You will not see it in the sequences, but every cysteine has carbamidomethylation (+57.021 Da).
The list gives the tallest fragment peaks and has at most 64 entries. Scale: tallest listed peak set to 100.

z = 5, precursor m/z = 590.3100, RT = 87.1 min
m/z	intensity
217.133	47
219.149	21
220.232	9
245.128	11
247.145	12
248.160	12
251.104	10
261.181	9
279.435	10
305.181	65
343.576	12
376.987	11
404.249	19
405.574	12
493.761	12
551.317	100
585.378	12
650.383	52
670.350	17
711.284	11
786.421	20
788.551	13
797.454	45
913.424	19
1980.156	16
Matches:
1. VRIEGDNENKLPREDGMVPFVFVGTK via the M+1 peak (90%)
Mods: none | Molecular formula: C130H208N36O40S | Calculated mass: 2945.5069 Da | Cleavages seen: 7 of 25 | Protein: RNA-binding protein FXR1 (FXR1, P51114) | Residues whose order the peaks leave open: V1-D6, N7-P19, T25-K26
Ion assignments:
217.13 internal PF-CO
219.15 internal FV-CO
245.13 internal PF
247.15 internal FV
248.16 y2
305.18 y3
404.25 y4
551.32 y5
650.38 y6
670.35 b6
797.45 y7

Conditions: This one is from Homo sapiens. enzyme=trypsin. Fragmentation technique: HCD.